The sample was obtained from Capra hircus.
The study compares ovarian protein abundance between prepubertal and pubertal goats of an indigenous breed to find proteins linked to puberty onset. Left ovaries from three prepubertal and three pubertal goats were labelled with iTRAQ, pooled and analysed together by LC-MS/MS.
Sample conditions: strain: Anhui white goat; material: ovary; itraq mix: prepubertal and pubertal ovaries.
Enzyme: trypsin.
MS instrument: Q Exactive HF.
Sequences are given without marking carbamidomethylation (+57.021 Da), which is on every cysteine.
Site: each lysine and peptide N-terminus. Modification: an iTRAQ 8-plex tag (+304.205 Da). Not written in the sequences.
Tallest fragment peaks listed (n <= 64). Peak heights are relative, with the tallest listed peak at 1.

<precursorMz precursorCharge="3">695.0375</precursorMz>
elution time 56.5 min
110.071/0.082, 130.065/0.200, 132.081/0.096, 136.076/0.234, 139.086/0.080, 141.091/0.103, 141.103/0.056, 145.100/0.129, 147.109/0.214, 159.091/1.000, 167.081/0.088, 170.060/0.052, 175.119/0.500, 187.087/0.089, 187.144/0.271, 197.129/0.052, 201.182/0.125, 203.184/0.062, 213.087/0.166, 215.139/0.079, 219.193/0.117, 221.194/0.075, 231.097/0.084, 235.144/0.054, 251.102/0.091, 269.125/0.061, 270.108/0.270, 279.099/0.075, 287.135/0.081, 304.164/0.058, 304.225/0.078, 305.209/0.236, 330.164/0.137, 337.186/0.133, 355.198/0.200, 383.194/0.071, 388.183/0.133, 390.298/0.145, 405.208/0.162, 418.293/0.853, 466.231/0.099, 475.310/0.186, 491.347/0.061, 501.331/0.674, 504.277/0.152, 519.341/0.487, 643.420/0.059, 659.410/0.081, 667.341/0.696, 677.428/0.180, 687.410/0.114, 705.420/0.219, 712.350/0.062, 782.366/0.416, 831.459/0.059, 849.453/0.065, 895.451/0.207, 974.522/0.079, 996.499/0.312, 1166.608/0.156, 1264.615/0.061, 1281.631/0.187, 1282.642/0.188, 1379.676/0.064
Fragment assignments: 175.119 y1 +R; 304.164 y2 +E; 405.208 y3 +T; 504.277 y4 +V; 667.341 y5 +Y; 782.366 y6 +D; 895.451 y7 +L; 996.499 y8 +T; 1166.608 y10 +GL; 1281.631 y11 +N(deam); 418.293 b1 +I; 519.341 b2 +T; 705.420 b3 +W; 974.522 b6 +PN(deam)G; 287.135 y2-NH3; 388.183 y3-NH3; 1264.615 y11-NH3; 501.331 b2-H2O; 687.410 b3-H2O; 390.298 a1; 491.347 a2; 677.428 a3; 187.144 internal LT-CO; 197.129 internal LT-H2O; 213.087 internal PN(deam); 215.139 internal LT; 231.097 internal TE; 251.102 internal DY-CO; 270.108 internal PN(deam)G; 279.099 internal DY; 330.164 internal TLD; 383.194 internal PN(deam)GL; 136.076 Imm-Y; 159.091 Imm-W; 1282.642 y11 M+1
Best match: ITWPN(deam)GLTLDYVTER
Est. probability: 99%
Could also be: none close
Precursor error: -1.6 ppm | Intensity explained: 74% | Precursor neutral mass: 2082.091 Da